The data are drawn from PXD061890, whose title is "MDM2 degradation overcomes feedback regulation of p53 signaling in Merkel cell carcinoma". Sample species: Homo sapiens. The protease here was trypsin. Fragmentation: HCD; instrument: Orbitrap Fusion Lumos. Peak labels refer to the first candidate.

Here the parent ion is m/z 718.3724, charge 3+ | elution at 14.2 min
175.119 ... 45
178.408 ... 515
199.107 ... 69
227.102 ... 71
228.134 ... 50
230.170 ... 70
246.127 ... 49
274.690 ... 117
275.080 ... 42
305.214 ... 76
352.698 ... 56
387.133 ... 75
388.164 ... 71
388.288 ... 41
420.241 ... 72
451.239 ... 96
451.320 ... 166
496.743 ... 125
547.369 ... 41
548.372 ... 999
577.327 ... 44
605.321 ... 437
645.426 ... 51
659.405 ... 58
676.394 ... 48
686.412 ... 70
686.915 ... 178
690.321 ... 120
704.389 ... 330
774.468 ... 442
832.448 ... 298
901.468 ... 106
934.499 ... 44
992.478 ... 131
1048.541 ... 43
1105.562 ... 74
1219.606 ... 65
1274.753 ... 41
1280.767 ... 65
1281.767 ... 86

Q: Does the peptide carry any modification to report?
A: Yes, the peptide has a TMTpro tag on the N-terminus, carbamidomethylation on C6, carbamidomethylation on C9 and a TMTpro tag on K13.

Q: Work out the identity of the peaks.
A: 451.320 (y1), 548.372 (y2), 274.690 (y2^2), 774.468 (y4), 934.499 (y5), 1048.541 (y6), 420.241 (b1), 605.321 (b3), 704.389 (b4), 832.448 (b5), 992.478 (b6), 1105.562 (b7), 1219.606 (b8), 659.405 (y3-H2O), 577.327 (a3), 676.394 (a4), 199.107 (int(PE-CO)), 227.102 (int(PE)), 228.134 (int(QV)), 275.080 (int(NC(+57.02))), 387.133 (int(C(+57.02)PE)), 388.164 (int(VQC(+57.02))), 305.214 (tag ion)

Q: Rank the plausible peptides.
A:
1) (+304.21)-DGQVQC(+57.02)LNC(+57.02)PEPK(+304.21) - 99%